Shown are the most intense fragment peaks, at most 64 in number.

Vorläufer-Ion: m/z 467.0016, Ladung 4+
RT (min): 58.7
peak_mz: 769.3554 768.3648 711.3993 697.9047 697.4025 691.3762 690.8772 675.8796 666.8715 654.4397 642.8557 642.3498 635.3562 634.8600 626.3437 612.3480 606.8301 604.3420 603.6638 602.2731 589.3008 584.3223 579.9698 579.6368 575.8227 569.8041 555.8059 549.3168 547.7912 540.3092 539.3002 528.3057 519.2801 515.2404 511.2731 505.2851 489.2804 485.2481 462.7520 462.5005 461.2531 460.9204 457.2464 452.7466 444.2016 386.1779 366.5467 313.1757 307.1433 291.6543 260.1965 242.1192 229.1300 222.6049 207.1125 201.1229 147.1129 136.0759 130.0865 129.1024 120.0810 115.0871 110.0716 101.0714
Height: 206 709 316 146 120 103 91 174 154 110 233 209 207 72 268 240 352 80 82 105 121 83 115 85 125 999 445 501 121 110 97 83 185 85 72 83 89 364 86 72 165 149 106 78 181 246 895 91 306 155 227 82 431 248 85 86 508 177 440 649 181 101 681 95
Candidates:
- GGDRVPADLRIISAHGCK (confidence 99%)
Mods: none
Formula: C78H133N27O24S
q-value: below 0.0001
Stretches of unproven order: D3-R4, L9-R10
Peak assignments: immonium H = 110.07 | y1-H2O = 129.10 | y1-NH3 = 130.09 | y1 = 147.11 | int(IS) = 201.12 | y4++ = 222.60 | b6++ = 291.65 | y3 = 307.14 | y10+++ = 366.55 | b4 = 386.18 | y4 = 444.20 | y17++++ = 452.75 | y13+++ = 460.92 | y13+++ isotope = 461.25 | precursor-H2O++++ = 462.50 | precursor-H2O++++ isotope = 462.75 | b5 = 485.25 | y5 = 515.24 | b10++ = 519.28 | b16+++ = 539.30 | y10-H2O++ = 540.31 | y10++ = 549.32 | b11++ = 575.82 | y16+++ = 584.32 | y6 = 602.27 | y11++ = 606.83 | y12++ = 642.35 | y12++ isotope = 642.86 | b13-H2O++ = 666.87 | b13++ = 675.88 | y13++ = 690.88 | y13++ isotope = 691.38 | b14++ = 711.40 | b8 = 768.36

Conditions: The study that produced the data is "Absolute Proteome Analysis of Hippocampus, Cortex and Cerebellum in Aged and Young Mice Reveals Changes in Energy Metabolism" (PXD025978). This one is from Mus musculus. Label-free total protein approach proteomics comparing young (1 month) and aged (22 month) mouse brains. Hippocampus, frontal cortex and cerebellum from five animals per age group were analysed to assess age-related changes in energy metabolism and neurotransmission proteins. Sample conditions: strain: C57BL/10J; extract: SDS lysate, MED FASP LysC and trypsin digest. The sample was digested using trypsin. The mass spectrometer used was Q Exactive HF, with HCD as the fragmentation method.